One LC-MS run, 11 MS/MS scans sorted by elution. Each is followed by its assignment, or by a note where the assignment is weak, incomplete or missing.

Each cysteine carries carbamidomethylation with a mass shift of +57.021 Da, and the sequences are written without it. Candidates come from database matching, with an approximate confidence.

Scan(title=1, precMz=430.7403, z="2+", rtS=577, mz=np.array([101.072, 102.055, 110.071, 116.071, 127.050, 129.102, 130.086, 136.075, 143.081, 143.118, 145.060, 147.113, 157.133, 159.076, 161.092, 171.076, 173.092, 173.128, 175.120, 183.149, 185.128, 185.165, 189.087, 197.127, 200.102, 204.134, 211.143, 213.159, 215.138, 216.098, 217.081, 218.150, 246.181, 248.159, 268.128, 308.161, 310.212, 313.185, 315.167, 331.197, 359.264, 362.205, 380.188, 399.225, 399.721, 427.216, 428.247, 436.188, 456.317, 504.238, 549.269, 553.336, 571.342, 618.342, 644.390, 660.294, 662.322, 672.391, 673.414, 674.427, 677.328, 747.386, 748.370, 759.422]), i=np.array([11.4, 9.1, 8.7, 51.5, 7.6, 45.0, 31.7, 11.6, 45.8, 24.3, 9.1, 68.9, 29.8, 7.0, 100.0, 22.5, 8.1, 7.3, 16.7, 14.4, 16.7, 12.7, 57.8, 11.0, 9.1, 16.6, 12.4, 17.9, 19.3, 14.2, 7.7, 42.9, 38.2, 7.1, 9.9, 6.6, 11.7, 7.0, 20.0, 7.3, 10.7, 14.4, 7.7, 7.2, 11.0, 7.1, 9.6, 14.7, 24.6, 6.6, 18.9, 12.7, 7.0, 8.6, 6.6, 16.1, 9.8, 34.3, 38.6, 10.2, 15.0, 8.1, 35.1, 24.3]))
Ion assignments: none
Leading candidate: unidentified

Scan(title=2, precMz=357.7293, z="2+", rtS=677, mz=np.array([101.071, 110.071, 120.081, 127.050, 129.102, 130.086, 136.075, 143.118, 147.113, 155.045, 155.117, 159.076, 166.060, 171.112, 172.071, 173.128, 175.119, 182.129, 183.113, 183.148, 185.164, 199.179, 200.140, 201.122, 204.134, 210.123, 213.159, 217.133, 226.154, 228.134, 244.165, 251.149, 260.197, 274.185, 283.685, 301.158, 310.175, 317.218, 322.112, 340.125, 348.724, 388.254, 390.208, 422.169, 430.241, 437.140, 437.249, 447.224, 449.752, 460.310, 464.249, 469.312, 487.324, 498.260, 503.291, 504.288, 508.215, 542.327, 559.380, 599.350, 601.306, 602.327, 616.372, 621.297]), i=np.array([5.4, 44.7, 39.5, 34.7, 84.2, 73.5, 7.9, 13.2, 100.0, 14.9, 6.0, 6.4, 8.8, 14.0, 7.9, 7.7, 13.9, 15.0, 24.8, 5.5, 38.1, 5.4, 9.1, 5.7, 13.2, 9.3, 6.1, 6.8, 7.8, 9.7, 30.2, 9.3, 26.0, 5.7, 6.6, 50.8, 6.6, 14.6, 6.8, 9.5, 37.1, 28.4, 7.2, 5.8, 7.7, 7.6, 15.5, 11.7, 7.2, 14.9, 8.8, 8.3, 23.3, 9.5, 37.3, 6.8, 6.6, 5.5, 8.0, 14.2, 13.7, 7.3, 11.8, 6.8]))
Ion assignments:
147.113	y1
260.197	y2
317.218	y3
388.254	y4
487.324	y5
244.165	y5²⁺
228.134	b2
129.102	y1-H2O
130.086	y1-NH3
210.123	b2-H2O
310.175	b3-NH3
437.249	b5-H2O
101.071	a1
200.140	a2
348.724	precursor-H2O²⁺
Leading candidate: QVVAGLK [very likely]

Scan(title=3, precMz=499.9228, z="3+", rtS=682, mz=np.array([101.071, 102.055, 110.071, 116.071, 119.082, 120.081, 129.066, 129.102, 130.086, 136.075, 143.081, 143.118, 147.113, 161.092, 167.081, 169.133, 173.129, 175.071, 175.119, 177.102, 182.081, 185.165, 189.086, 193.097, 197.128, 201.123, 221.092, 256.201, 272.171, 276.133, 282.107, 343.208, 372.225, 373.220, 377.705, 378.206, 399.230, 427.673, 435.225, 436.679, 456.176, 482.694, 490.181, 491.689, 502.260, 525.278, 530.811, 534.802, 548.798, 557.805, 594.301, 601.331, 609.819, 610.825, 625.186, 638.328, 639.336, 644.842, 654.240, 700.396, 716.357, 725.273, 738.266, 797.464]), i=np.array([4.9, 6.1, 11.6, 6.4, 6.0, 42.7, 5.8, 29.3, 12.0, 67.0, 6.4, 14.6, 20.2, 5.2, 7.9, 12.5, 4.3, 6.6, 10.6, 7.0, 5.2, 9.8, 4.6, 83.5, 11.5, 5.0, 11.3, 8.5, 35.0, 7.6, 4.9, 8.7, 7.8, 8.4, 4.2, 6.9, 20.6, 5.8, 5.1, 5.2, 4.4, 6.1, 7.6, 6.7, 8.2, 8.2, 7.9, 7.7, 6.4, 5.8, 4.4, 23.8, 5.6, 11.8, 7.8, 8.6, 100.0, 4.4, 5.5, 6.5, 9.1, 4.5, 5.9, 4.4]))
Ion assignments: none
Leading candidate: not identified

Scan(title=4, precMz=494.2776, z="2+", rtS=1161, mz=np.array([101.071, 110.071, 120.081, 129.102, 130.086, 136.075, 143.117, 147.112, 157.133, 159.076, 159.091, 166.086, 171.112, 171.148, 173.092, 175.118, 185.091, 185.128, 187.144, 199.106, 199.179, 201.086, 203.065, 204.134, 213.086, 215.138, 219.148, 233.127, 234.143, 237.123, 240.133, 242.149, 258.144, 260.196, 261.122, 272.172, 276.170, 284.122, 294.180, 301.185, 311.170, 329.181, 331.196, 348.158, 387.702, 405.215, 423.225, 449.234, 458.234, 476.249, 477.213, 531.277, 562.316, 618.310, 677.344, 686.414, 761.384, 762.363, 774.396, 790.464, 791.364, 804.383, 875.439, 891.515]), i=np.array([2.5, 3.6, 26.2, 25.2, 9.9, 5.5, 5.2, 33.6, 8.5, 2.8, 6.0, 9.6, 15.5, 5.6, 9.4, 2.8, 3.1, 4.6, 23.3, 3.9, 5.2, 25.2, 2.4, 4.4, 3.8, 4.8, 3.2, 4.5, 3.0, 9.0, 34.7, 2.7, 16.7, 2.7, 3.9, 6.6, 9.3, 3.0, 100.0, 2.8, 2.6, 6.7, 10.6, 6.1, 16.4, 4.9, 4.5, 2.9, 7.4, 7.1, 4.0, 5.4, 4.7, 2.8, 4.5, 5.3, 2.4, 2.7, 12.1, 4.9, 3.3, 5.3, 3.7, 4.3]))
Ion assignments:
147.112	y1
204.134	y2
686.414	y6
203.065	b2
129.102	y1-H2O
130.086	y1-NH3
284.122	b3-H2O
101.071	immonium Q
Leading candidate: DSVLQIQGK [toss-up]

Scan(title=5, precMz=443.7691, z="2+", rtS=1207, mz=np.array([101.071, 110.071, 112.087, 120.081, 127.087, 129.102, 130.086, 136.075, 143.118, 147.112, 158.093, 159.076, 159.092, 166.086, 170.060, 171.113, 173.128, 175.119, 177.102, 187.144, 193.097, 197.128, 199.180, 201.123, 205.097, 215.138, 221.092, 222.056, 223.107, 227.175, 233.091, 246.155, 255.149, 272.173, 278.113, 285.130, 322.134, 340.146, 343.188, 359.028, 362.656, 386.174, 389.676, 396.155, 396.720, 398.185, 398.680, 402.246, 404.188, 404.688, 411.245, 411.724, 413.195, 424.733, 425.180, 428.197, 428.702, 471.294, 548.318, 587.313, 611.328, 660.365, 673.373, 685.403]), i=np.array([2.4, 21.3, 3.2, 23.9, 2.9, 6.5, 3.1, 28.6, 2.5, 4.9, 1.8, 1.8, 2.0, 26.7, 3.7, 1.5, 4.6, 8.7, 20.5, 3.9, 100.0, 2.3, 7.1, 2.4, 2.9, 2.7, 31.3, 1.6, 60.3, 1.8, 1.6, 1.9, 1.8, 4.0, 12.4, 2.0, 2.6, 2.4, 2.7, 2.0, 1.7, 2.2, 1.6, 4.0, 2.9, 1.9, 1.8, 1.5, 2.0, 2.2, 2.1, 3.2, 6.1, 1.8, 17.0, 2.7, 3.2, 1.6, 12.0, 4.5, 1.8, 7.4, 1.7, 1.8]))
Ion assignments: none
Leading candidate: unidentified

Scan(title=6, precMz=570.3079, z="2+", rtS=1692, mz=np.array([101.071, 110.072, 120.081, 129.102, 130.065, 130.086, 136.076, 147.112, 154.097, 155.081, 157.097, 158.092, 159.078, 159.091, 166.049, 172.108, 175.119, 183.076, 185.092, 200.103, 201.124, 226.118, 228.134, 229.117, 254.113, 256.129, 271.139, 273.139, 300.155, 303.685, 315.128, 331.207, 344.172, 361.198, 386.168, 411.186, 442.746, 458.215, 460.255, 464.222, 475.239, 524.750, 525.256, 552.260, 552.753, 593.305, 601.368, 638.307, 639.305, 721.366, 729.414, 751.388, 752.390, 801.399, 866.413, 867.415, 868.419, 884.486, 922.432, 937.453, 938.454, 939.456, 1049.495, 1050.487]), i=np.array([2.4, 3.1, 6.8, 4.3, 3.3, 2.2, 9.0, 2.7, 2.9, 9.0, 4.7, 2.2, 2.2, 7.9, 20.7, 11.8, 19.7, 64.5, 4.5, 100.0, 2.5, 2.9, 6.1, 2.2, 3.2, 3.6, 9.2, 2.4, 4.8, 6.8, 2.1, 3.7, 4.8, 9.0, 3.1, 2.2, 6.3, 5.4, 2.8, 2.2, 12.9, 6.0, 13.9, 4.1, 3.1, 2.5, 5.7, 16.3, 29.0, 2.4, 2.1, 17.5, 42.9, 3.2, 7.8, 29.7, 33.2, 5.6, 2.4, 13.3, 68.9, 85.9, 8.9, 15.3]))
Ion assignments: none
Leading candidate: no reliable match

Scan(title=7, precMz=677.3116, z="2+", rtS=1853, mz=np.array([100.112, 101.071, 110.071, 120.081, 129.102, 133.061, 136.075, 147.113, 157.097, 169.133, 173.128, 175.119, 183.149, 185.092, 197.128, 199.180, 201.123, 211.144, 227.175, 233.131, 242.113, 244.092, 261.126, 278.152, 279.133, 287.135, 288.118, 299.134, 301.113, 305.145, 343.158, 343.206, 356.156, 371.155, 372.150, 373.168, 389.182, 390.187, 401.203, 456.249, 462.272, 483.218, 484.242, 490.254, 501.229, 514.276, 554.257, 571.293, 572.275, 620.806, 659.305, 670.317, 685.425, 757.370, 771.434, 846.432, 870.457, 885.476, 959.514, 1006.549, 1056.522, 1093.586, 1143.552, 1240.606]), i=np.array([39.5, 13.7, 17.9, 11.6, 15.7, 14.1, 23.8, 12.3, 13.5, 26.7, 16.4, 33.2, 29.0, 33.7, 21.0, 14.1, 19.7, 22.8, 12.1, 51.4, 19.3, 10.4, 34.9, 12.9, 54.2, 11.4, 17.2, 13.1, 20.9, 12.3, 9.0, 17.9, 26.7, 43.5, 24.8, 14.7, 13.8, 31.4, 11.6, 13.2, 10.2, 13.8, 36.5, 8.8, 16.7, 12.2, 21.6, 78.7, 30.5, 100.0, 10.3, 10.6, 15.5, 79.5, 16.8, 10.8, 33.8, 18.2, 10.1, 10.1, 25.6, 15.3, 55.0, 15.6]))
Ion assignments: none
Leading candidate: unidentified
A peptide near this m/z would explain some peaks: IPSGELWGGNPAR/2 at m/z 677.35, with y1 175.119, b2 211.144, b5 484.242, y5 514.276, y6 571.293, y7 757.370, y8 870.457, y10 1056.522, y11 1143.552, y12 1240.606

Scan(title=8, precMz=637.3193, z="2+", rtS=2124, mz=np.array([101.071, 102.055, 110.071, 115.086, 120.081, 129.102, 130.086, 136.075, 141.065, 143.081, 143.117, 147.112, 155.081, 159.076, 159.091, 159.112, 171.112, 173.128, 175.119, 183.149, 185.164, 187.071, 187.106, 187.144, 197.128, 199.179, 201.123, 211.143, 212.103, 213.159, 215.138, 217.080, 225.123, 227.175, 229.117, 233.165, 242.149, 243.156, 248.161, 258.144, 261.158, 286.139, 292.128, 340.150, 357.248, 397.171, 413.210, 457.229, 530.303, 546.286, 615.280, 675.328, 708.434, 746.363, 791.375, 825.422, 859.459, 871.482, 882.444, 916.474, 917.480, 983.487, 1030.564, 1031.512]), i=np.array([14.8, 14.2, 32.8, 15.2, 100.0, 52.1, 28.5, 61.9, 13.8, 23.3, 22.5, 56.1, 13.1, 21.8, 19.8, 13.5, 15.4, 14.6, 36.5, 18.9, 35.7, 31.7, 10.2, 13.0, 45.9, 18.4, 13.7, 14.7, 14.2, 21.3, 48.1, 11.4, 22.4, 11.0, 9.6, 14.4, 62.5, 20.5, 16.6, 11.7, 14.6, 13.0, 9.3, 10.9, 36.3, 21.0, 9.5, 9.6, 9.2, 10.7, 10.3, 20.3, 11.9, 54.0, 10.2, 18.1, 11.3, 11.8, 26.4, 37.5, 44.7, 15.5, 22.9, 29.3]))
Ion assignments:
175.119	y1
546.286	y4
675.328	y5
746.363	y6
859.459	y7
916.474	y8
1031.512	y9
225.123	b2-H2O
340.150	b3-H2O
397.171	b4-H2O
102.055	a1
215.138	a2
242.149	internal GLA
286.139	internal LDG
Leading candidate: ELDGLAEEIER [near certain]

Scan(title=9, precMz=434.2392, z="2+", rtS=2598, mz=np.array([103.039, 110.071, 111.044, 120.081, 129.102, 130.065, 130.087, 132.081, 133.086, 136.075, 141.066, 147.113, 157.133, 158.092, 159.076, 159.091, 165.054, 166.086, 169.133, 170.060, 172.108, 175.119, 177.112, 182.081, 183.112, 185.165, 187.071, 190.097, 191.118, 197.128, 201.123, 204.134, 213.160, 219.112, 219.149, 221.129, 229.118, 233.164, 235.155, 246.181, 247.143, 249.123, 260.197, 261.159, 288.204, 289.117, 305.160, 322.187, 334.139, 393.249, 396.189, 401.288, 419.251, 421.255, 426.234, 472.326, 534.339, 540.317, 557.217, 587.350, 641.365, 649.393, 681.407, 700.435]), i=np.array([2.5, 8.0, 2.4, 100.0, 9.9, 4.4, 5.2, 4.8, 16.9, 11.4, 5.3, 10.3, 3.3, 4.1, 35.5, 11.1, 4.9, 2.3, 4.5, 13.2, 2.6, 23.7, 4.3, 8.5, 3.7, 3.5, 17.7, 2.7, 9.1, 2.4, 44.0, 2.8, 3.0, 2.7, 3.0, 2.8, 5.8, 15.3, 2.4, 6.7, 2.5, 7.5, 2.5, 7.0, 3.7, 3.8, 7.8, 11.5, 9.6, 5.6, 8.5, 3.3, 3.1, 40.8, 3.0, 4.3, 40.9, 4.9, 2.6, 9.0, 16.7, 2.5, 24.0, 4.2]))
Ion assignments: none
Leading candidate: no reliable match

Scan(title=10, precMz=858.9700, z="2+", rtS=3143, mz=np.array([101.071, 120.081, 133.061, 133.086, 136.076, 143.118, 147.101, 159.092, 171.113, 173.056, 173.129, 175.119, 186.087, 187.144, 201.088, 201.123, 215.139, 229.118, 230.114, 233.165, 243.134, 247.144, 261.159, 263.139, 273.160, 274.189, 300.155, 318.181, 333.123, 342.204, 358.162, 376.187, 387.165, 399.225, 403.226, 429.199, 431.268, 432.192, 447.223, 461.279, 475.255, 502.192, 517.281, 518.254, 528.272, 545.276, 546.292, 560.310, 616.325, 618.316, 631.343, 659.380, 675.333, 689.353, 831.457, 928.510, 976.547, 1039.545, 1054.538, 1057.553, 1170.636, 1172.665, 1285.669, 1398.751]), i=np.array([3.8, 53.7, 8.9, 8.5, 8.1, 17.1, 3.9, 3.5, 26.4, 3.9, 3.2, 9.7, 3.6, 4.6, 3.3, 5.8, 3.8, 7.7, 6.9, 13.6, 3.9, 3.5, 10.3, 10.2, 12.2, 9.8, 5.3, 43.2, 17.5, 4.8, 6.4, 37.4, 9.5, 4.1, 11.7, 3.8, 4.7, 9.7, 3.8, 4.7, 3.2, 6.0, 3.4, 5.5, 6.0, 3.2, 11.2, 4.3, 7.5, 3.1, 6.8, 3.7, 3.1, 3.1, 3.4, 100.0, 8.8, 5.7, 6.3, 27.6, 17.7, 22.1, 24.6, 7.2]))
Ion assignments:
175.119	y1
274.189	y2
403.226	y3
518.254	y4
631.343	y5
831.457	y7
928.510	y8
1057.553	y9
1170.636	y10
1285.669	y11
1398.751	y12
171.113	b2
318.181	b3
431.268	b4
546.292	b5
659.380	b6
1039.545	y9-H2O
143.118	a2
173.129	internal TV-CO
201.123	internal TV
215.139	internal LE-CO
229.118	internal LD
233.165	internal FL-CO
243.134	internal LE
247.144	internal VF
261.159	internal FL
342.204	internal LDL
358.162	internal DLE
376.187	internal FLD
475.255	internal VFLD
120.081	immonium F
Leading candidate: AVFLDLEPTVIDEVR isolated at M+1 [very likely]

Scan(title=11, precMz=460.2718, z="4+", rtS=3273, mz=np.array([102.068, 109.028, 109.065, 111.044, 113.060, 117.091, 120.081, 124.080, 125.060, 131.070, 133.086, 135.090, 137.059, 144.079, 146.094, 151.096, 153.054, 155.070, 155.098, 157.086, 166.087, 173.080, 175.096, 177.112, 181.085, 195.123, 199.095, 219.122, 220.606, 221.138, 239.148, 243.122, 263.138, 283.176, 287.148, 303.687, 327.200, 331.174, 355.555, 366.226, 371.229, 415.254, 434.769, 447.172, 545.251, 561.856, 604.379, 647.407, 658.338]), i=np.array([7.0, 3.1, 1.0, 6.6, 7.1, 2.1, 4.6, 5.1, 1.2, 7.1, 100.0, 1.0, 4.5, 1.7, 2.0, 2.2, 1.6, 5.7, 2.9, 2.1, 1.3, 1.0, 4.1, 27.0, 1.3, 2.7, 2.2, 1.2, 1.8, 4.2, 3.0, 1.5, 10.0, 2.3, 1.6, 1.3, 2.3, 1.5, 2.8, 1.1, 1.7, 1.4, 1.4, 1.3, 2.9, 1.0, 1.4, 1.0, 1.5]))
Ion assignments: none
Leading candidate: no peptide assigned

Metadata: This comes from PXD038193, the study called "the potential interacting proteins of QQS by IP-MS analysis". The sample originates from Arabidopsis thaliana. Experimental condition: material: anthers; time: flower stage 12-15; genotype: wild type; extract: anti-FLAG immunoprecipitation. Digestion: trypsin. The spectra come from LTQ, and fragmentation was by HCD.